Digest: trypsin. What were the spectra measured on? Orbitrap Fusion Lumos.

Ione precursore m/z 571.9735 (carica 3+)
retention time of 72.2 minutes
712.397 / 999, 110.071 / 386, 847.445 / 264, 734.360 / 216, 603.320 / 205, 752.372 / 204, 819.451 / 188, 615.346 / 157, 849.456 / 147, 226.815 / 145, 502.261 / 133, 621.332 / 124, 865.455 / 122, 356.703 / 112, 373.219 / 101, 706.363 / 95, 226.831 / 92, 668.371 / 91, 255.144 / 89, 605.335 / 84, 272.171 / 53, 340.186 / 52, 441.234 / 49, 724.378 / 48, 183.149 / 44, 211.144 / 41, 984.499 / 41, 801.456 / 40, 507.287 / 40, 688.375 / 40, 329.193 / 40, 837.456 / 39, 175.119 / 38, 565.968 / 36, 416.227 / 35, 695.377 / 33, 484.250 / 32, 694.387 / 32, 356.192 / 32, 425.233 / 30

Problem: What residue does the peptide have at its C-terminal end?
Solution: Arginine (R)

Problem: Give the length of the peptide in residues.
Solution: Its length is 11 residues.

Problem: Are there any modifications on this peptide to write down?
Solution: Yes - a TMTpro tag on the N-terminus and oxidation on M3.

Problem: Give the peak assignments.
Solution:
ion	m/z
y1	175.12
y2	272.17
y3	373.22
y4	502.26
y5	615.35
y6	712.40
y6++	356.70
y7	849.46
y7++	425.23
b2	605.34
b3	752.37
b4	865.46
y2-NH3	255.14
y3-NH3	356.19
y4-H2O	484.25
y6-H2O	694.39
y6-NH3	695.38
y7-H2O++	416.23
b3-CH4SO	688.38
b3-H2O	734.36
b4-CH4SO	801.46
b4-H2O	847.45
b5-H2O	984.50
a3	724.38
a4	837.46
precursor-H2O+++	565.97
int(PL-CO)	183.15
int(PL)	211.14
int(PLE)	340.19
int(PLET)	441.23
imm H	110.07

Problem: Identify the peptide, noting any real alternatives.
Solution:
1. (tmtpro)-WNM(ox)LHPLETPR [90%]
2. (tmtpro)-W(ox)NMLHPLETPR [10%]

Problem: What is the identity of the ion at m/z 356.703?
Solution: The peak at m/z 356.703 is assigned to y6++, which represents the last 6 residues (PLETPR), charge 2+.

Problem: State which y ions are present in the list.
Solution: y1, y2, y3, y4, y5, y6 and y7.

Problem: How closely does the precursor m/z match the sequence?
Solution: From the calculated m/z, 571.9737, an error of -0.4 ppm follows.

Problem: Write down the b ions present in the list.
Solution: b2, b3 and b4.